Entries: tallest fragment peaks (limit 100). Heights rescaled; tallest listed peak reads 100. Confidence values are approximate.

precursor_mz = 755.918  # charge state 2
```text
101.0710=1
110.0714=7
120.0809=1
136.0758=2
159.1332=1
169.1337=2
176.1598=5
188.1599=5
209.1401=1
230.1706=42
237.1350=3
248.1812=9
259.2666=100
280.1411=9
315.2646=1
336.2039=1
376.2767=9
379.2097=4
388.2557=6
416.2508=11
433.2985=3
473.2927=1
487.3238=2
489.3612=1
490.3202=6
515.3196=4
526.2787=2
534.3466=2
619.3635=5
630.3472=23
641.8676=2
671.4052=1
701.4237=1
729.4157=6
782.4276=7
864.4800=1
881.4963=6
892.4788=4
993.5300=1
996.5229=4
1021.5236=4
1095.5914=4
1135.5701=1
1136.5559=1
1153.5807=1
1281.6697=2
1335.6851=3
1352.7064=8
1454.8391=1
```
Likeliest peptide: [TMT6plex]-WVDVYENK[TMT6plex]
P(correct): 0.99
Modifications: a TMT 6/10/11-plex tag on the N-terminus and a TMT 6/10/11-plex tag on K8
Chemical formula: C65[13C]8H109N13[15N]2O19
Cleavages seen: 7 of 7
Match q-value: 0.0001
Species: Bacillus subtilis
Stretches of unproven order: none
Fragment assignments: 136.0758 = Y immonium | 230.1706 = intact tag | 376.2767 = y1 | 388.2557 = a1 | 416.2508 = b1 | 473.2927 = y2-NH3 | 487.3238 = a2 | 490.3202 = y2 | 515.3196 = b2 | 619.3635 = y3 | 630.3472 = b3 | 701.4237 = a4 | 729.4157 = b4 | 782.4276 = y4 | 864.4800 = a5 | 881.4963 = y5 | 892.4788 = b5 | 993.5300 = a6 | 996.5229 = y6 | 1021.5236 = b6 | 1095.5914 = y7 | 1135.5701 = b7

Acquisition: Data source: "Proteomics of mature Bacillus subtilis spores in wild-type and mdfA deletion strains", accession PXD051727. Source species: Bacillus subtilis PY79. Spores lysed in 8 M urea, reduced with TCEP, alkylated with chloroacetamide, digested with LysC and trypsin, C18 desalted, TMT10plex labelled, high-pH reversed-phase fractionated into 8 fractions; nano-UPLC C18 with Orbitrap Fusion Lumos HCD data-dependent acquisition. Sample details: strain: PY79; material: mature spores; extract: high pH reversed-phase peptide fraction; fraction: 4. The peptides result from digestion with trypsin.